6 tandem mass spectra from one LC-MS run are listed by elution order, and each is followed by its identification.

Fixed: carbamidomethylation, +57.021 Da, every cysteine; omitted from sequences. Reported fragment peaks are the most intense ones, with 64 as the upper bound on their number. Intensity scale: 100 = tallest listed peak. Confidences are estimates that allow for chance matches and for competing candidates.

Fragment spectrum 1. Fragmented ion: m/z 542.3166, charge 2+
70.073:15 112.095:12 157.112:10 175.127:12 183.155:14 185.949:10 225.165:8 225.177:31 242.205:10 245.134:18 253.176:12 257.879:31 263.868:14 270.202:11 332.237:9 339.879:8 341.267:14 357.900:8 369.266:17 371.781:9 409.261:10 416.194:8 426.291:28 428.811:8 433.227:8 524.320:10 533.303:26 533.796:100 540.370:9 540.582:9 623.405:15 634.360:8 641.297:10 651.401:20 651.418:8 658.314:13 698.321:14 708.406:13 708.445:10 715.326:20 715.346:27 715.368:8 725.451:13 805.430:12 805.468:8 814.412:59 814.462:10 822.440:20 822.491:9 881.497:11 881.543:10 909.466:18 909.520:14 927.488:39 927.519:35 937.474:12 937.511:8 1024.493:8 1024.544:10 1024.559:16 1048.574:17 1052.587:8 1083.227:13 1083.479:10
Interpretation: RIVGPQGNSR - 0.99
Theoretical neutral mass: 1082.5945 Da
Ion assignments: 242.21 -> a2, 245.13 -> y2-17, 253.18 -> b2-17, 270.20 -> b2, 341.27 -> a3, 369.27 -> b3, 409.26 -> b4-17, 416.19 -> y4-17, 426.29 -> b4, 433.23 -> y4, 533.30 -> precursor-18(2+), 533.80 -> precursor-17(2+), 623.41 -> a6, 634.36 -> b6-17, 641.30 -> y6-17, 651.40 -> b6, 658.31 -> y6, 698.32 -> y7-17, 708.41 -> b7, 715.35 -> y7, 805.43 -> b8-17, 814.41 -> y8, 822.44 -> b8, 881.50 -> a9, 909.47 -> b9, 927.49 -> y9

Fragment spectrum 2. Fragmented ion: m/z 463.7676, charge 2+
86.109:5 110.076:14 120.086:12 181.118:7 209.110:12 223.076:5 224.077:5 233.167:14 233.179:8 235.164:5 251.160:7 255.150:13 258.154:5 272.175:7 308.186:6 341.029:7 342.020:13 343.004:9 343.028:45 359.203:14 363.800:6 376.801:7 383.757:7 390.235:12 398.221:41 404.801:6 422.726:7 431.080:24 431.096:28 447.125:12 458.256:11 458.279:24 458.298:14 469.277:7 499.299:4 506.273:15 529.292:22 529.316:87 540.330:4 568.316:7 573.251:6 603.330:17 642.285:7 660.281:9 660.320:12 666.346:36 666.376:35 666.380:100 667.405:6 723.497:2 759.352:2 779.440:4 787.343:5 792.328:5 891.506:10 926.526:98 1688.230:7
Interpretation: FLHAVSPR - 0.99
Theoretical neutral mass: 925.5134 Da
Ion assignments: 233.17 -> a2, 255.15 -> y2-17, 272.18 -> y2, 359.20 -> y3, 390.24 -> y7(2+), 398.22 -> b3, 458.28 -> y4, 529.32 -> y5, 666.38 -> y6, 926.53 -> precursor

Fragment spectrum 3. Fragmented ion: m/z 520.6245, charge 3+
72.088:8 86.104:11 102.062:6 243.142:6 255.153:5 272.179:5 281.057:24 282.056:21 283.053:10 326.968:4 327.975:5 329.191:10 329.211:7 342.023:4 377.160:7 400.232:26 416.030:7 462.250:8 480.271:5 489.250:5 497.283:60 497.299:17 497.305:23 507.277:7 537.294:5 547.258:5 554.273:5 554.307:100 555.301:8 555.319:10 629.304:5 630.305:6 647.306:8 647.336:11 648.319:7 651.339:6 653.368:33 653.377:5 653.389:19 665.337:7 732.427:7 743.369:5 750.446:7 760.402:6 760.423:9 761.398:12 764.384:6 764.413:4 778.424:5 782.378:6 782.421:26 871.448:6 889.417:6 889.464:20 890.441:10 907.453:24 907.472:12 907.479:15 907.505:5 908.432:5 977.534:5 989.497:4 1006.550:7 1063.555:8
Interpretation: QQHIGTIEVGPAGPR - 0.99
Theoretical neutral mass: 1558.8216 Da
Ion assignments: 255.15 -> y2-17, 272.18 -> y2, 329.19 -> y3, 377.16 -> b3-17, 400.23 -> y4, 480.27 -> y5-17, 489.25 -> b4-18, 497.28 -> y5, 507.28 -> b4, 537.29 -> y6-17, 547.26 -> b5-17, 554.31 -> y6, 555.30 -> y6 M+1, 555.32 -> y6 M+1, 647.34 -> b6-18, 648.32 -> b6-17, 653.38 -> y7, 665.34 -> b6, 760.40 -> b7-18, 761.40 -> b7-17, 764.41 -> y8-18, 778.42 -> b7, 782.42 -> y8, 889.46 -> b8-18, 890.44 -> b8-17, 907.47 -> b8, 989.50 -> b9-17, 1006.55 -> b9, 1063.56 -> b10

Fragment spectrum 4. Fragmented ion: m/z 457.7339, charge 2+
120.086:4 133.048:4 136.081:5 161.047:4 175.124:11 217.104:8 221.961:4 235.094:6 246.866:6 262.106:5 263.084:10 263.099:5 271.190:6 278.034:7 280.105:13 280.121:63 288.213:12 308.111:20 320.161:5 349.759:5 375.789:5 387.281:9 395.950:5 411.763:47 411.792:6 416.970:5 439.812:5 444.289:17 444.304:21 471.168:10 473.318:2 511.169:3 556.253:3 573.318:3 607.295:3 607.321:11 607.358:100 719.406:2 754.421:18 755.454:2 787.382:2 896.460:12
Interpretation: CFYGVIR - 0.99
Theoretical neutral mass: 913.4480 Da
Ion assignments: 133.05 -> a1, 175.12 -> y1, 280.11 -> a2, 288.21 -> y2, 308.11 -> b2, 320.16 -> internal YGV, 387.28 -> y3, 444.29 -> y4, 471.17 -> b3, 607.36 -> y5, 754.42 -> y6

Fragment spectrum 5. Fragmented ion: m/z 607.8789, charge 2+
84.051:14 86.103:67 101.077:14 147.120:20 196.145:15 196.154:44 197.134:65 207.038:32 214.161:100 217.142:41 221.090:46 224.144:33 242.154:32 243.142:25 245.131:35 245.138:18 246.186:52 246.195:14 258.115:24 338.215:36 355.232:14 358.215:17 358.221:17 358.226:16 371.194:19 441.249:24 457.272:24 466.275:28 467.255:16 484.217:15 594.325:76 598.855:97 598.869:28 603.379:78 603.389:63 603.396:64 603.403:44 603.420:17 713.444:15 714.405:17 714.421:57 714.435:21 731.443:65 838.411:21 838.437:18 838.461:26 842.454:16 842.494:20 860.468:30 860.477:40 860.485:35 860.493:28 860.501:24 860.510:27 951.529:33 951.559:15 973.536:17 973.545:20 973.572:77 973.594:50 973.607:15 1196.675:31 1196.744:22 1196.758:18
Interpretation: QLLEQPFIVK - 0.99
Theoretical neutral mass: 1213.7071 Da
Ion assignments: 214.16 -> a2, 224.14 -> b2-18, 242.15 -> b2, 246.19 -> y2, 338.22 -> b3-17, 355.23 -> b3, 358.22 -> internal PFI, 371.19 -> internal LEQ, 466.28 -> b4-18, 467.26 -> b4-17, 594.33 -> b5-18, 598.86 -> precursor-18(2+), 603.39 -> y5, 714.42 -> y6-17, 731.44 -> y6, 838.44 -> b7-18, 842.49 -> y7-18, 860.49 -> y7, 951.53 -> b8-18, 973.57 -> y8

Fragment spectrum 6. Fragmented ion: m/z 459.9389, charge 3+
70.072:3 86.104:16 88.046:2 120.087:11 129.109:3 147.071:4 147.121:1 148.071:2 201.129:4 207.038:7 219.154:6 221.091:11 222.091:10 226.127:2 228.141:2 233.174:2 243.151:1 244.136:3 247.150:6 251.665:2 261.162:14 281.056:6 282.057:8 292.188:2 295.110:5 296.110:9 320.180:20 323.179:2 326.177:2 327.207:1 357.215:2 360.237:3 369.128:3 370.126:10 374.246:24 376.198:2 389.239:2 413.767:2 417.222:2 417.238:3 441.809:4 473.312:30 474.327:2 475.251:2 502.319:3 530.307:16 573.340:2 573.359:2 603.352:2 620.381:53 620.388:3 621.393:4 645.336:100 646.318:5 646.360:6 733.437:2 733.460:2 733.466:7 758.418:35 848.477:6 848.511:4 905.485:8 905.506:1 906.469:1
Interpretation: RYPLDIFVLNK - 0.99
Theoretical neutral mass: 1376.7816 Da
Ion assignments: 129.11 -> a1, 244.14 -> y2-17, 261.16 -> y2, 292.19 -> a2, 320.18 -> b2, 323.18 -> b5(2+), 327.21 -> internal VLN, 357.22 -> y3-17, 374.25 -> y3, 389.24 -> a3, 417.22 -> b3, 473.31 -> y4, 475.25 -> internal DIFV, 502.32 -> a4, 530.31 -> b4, 603.35 -> y5-17, 620.38 -> y5, 621.39 -> y5 M+1, 645.34 -> b5, 733.46 -> y6, 758.42 -> b6, 848.48 -> y7, 905.49 -> b7

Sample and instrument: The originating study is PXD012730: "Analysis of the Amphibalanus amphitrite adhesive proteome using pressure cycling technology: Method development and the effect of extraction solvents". Taxon: Amphibalanus amphitrite. The study develops a pressure cycling technology workflow for extracting and digesting proteins from acorn barnacle adhesive (gummy glue) for proteomics. It compares several extraction solvents under pressure (100% or 30% hexafluoroisopropanol, 8 M urea, 60% methanol and combinations), each in triplicate. Sample conditions: material: adhesive (gummy glue). Digestion protease: trypsin. Instrument = TripleTOF 5600.